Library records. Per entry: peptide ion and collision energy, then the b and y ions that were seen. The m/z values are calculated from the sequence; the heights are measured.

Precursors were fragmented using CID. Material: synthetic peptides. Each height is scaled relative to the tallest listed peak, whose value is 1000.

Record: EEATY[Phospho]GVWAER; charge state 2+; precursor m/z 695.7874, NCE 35
259.092 (40) [b(2)] | 304.162 (150) [y(2)] | 330.130 (30) [b(3)] | 330.677 (30) [y(5)++] | 359.188 (50) [y(6)++] | 375.199 (490) [y(3)]
431.177 (50) [b(4)] | 480.702 (30) [y(7)++] | 531.226 (640) [y(8)++] | 561.278 (1000) [y(4)] | 566.745 (580) [y(9)++] | 631.266 (400) [y(10)++]
660.346 (370) [y(5)] | 674.207 (690) [b(5)] | 717.368 (800) [y(6)] | 731.228 (20) [b(6)] | 830.297 (130) [b(7)] | 960.398 (410) [y(7)]
1016.376 (70) [b(8)] | 1061.445 (220) [y(8)] | 1087.413 (30) [b(9)] | 1132.482 (130) [y(9)] | 1216.456 (90) [b(10)] | 1261.525 (50) [y(10)]

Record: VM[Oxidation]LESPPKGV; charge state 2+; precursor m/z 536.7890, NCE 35
175.108 (20) [y(2)] | 247.111 (470) [b(2)] | 249.158 (10) [y(5)++] | 303.203 (40) [y(3)] | 360.195 (220) [b(3)] | 400.255 (110) [y(4)]
413.737 (10) [y(8)++] | 449.739 (120) [b(8)++] | 478.250 (290) [b(9)++] | 487.255 (170) [y(9)++] | 489.238 (360) [b(4)] | 497.308 (760) [y(5)]
576.270 (200) [b(5)] | 584.340 (720) [y(6)] | 673.323 (70) [b(6)] | 713.383 (300) [y(7)] | 770.375 (80) [b(7)] | 826.467 (1000) [y(8)]
898.470 (50) [b(8)] | 955.492 (30) [b(9)] | 973.502 (40) [y(9)]

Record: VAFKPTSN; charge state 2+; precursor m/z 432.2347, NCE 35
133.061 (20) [y(1)] | 171.113 (310) [b(2)] | 220.093 (20) [y(2)] | 273.648 (90) [y(5)++] | 318.181 (60) [b(3)] | 347.182 (140) [y(6)++]
382.701 (30) [y(7)++] | 418.193 (130) [y(4)] | 446.276 (20) [b(4)] | 546.288 (140) [y(5)] | 644.377 (30) [b(6)] | 693.357 (1000) [y(6)]
731.409 (80) [b(7)] | 764.394 (100) [y(7)]

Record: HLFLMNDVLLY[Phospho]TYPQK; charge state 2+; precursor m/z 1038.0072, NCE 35
372.224 (640) [y(3)] | 398.219 (210) [b(3)] | 485.744 (50) [b(8)++] | 511.303 (250) [b(4)] | 535.287 (170) [y(4)] | 542.286 (30) [b(9)++]
553.270 (40) [y(8)++] | 598.828 (30) [b(10)++] | 602.804 (40) [y(9)++] | 636.335 (350) [y(5)] | 642.343 (300) [b(5)] | 660.318 (20) [y(10)++]
717.339 (80) [y(11)++] | 720.343 (130) [b(11)++] | 756.386 (220) [b(6)] | 770.867 (60) [b(12)++] | 782.859 (50) [y(12)++] | 839.402 (90) [y(13)++]
852.399 (50) [b(13)++] | 871.413 (450) [b(7)] | 879.365 (1000) [y(6)] | 900.925 (50) [b(14)++] | 912.936 (80) [y(14)++] | 964.954 (170) [b(15)++]
969.478 (180) [y(15)++] | 970.482 (590) [b(8)] | 992.449 (970) [y(7)] | 1083.566 (480) [b(9)] | 1105.533 (830) [y(8)] | 1196.650 (810) [b(10)]
1204.601 (690) [y(9)] | 1319.628 (370) [y(10)] | 1433.671 (540) [y(11)] | 1439.679 (290) [b(11)] | 1540.727 (170) [b(12)] | 1564.712 (600) [y(12)]
1677.796 (640) [y(13)] | 1703.790 (670) [b(13)] | 1800.843 (50) [b(14)] | 1824.864 (870) [y(14)] | 1928.902 (30) [b(15)] | 1937.948 (20) [y(15)]

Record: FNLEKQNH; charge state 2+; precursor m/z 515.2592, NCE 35
156.077 (170) [y(1)] | 262.119 (910) [b(2)] | 263.640 (10) [y(4)++] | 270.120 (110) [y(2)] | 375.203 (290) [b(3)] | 380.703 (150) [b(6)++]
384.704 (450) [y(6)++] | 398.178 (180) [y(3)] | 441.725 (700) [y(7)++] | 504.245 (170) [b(4)] | 526.273 (440) [y(4)] | 632.340 (40) [b(5)]
655.316 (700) [y(5)] | 760.399 (110) [b(6)] | 768.400 (1000) [y(6)] | 874.442 (390) [b(7)] | 882.443 (40) [y(7)]

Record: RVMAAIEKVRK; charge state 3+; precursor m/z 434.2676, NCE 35
147.113 (22) [y(1)] | 256.177 (43) [b(2)] | 265.692 (152) [y(4)++] | 303.214 (65) [y(2)] | 321.691 (65) [b(6)++] | 330.214 (87) [y(5)++]
386.213 (370) [b(7)++] | 387.217 (196) [b(3)] | 402.282 (565) [y(3)] | 422.274 (370) [y(7)++] | 458.254 (217) [b(4)] | 499.794 (43) [b(9)++]
523.313 (43) [y(9)++] | 529.292 (1000) [b(5)] | 530.377 (696) [y(4)] | 572.847 (43) [y(10)++] | 577.845 (283) [b(10)++] | 642.376 (500) [b(6)]
659.420 (457) [y(5)] | 771.418 (261) [b(7)] | 772.504 (152) [y(6)]

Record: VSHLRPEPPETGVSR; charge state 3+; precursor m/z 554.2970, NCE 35
187.108 (74) [b(2)] | 262.151 (74) [y(2)] | 297.180 (74) [b(5)++] | 324.167 (148) [b(3)] | 361.219 (37) [y(3)] | 373.196 (111) [y(7)++]
410.227 (481) [b(7)++] | 418.241 (148) [y(4)] | 421.722 (703) [y(8)++] | 437.251 (74) [b(4)] | 458.754 (222) [b(8)++] | 486.243 (333) [y(9)++]
507.280 (148) [b(9)++] | 519.289 (444) [y(5)] | 534.770 (370) [y(10)++] | 571.801 (259) [b(10)++] | 593.352 (222) [b(5)] | 612.820 (444) [y(11)++]
622.325 (111) [b(11)++] | 648.331 (185) [y(6)] | 650.836 (74) [b(12)++] | 669.362 (1000) [y(12)++] | 690.405 (37) [b(6)] | 700.370 (74) [b(13)++]
737.892 (815) [y(13)++] | 743.886 (74) [b(14)++] | 745.384 (519) [y(7)] | 781.408 (259) [y(14)++] | 819.447 (407) [b(7)] | 842.437 (333) [y(8)]

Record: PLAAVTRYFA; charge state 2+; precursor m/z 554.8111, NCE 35
211.144 (240) [b(2)] | 237.123 (90) [y(2)] | 282.181 (220) [b(3)] | 353.218 (250) [b(4)] | 355.221 (120) [b(7)++] | 400.187 (50) [y(3)]
414.224 (30) [y(7)++] | 436.753 (320) [b(8)++] | 449.743 (20) [y(8)++] | 452.287 (230) [b(5)] | 506.285 (20) [y(9)++] | 510.287 (1000) [b(9)++]
657.336 (560) [y(5)] | 709.436 (180) [b(7)] | 756.404 (380) [y(6)] | 827.441 (340) [y(7)] | 872.499 (320) [b(8)] | 898.478 (930) [y(8)]
1011.562 (70) [y(9)] | 1019.567 (20) [b(9)]

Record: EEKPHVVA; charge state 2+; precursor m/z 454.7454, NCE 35
189.123 (562) [y(2)] | 213.129 (62) [y(4)++] | 259.092 (62) [b(2)] | 288.192 (94) [y(3)] | 325.703 (94) [y(6)++] | 360.687 (156) [b(6)++]
387.187 (469) [b(3)] | 390.224 (281) [y(7)++] | 410.222 (1000) [b(7)++] | 425.251 (62) [y(4)] | 522.303 (188) [y(5)] | 621.299 (94) [b(5)]
650.398 (156) [y(6)] | 720.367 (281) [b(6)]

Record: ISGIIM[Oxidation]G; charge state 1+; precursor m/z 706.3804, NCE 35
223.075 (120) [y(2)] | 258.145 (180) [b(3)] | 336.159 (740) [y(3)] | 371.229 (740) [b(4)] | 449.243 (40) [y(4)] | 484.313 (910) [b(5)]
506.264 (260) [y(5)] | 593.296 (220) [y(6)] | 631.348 (1000) [b(6)]